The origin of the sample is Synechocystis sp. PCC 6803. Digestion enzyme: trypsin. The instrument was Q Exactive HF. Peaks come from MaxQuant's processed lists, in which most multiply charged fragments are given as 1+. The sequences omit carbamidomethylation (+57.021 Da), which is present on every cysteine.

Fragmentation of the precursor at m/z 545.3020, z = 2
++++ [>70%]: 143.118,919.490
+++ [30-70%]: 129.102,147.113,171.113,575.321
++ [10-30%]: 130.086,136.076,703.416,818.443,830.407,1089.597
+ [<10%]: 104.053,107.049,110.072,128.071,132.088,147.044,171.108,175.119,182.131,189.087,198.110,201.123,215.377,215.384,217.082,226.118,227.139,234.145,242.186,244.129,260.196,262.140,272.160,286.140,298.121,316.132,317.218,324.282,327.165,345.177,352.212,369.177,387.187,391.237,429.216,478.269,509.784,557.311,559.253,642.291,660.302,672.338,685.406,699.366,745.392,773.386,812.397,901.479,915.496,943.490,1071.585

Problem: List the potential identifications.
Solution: AVTDKPSMIK [99%]

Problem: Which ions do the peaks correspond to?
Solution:
147.113 → y1
260.196 → y2
391.237 → y3
478.269 → y4
575.321 → y5
703.416 → y6
352.212 → y6^2
818.443 → y7
919.490 → y8
509.784 → y9^2
171.113 → b2
272.160 → b3
387.187 → b4
699.366 → b7
830.407 → b8
943.490 → b9
129.102 → y1-H2O
130.086 → y1-NH3
242.186 → y2-H2O
557.311 → y5-H2O
685.406 → y6-H2O
901.479 → y8-H2O
369.177 → b4-H2O
812.397 → b8-H2O
143.118 → a2
915.496 → a9
1089.597 → precursor
189.087 → int(TD-CO)
201.123 → int(VT)
217.082 → int(TD)
244.129 → int(DK)
298.121 → int(PSM-H2O)
316.132 → int(PSM)
327.165 → int(TDK-H2O)
345.177 → int(TDK)
429.216 → int(PSMI)
104.053 → Imm-M